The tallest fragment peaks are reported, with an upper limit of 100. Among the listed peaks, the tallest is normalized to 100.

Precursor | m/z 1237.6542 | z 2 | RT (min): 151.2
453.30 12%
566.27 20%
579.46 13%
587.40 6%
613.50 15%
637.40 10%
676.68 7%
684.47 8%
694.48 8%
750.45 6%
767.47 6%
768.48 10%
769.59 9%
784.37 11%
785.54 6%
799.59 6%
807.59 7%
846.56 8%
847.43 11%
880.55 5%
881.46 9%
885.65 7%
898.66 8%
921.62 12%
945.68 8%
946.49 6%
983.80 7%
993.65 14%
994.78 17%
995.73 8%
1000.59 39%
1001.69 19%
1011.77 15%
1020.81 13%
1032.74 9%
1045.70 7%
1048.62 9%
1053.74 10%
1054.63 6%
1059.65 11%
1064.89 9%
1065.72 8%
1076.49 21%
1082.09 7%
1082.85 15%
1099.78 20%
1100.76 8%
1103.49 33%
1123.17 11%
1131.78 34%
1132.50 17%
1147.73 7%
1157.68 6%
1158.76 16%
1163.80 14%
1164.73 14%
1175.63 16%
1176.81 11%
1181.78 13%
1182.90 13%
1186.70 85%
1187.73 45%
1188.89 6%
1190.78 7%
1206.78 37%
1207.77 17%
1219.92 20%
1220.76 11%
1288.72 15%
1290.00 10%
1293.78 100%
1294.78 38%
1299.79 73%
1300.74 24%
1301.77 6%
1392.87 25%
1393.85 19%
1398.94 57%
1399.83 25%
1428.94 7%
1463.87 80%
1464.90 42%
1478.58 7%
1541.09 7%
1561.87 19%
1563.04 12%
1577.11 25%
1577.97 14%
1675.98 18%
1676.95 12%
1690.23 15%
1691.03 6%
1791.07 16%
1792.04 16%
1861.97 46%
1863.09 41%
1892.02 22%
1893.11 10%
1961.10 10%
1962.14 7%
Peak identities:
y5	637.40
y6 +F	784.37
y8 +DT	1000.59
y9 +V	1099.78
y10 +S	1186.70
y11 +L	1299.79
y12 +V	1398.94
y13 +Y	1561.87
y14 +N	1675.98
y15 +D	1791.07
y16 +A	1861.97
y17 +V	1961.10
y19++ +PF	1103.49
y20++ +G	1131.78
b6	613.50
b7 +A	684.47
b8 +D	799.59
b10 +NY	1076.49
b11 +V	1175.63
b12 +L	1288.72
y6-NH3	767.47
y18-H2O++	1045.70
b10-NH3	1059.65
b11-H2O	1157.68
b11-NH3	1158.76
a10	1048.62
a11	1147.73
y6 isotope	785.54
y8 isotope	1001.69
y9 isotope	1100.76
b11 isotope	1176.81
y10 isotope	1187.73
y11 isotope	1300.74
y12 isotope	1399.83
y13 isotope	1563.04
y14 isotope	1676.95
y15 isotope	1792.04
y16 isotope	1863.09
y17 isotope	1962.14
Match: VIGPFVADNYVLSVDTFETLFK 90%
Mods: none; Bonds covered: 14 of 21; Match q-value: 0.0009; Source protein: GCN5-related N-acetyltransferase (NWMN_2157, A0A0H3K9Y0); Protein positions: 75-96; Protein's organism: Staphylococcus aureus; Observed mass: 2473.294 Da; Order not fixed by the main ion series: V1-I2, P4-F5, D15-T16, E18-K22

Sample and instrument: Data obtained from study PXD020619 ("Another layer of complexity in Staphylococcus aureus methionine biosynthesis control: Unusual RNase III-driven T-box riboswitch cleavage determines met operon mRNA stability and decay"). Derived from Staphylococcus aureus subsp. aureus str. Newman. The proteins had been digested by trypsin. Precursor fragmentation: CID. Fragment m/z values are accurate only to about 0.5.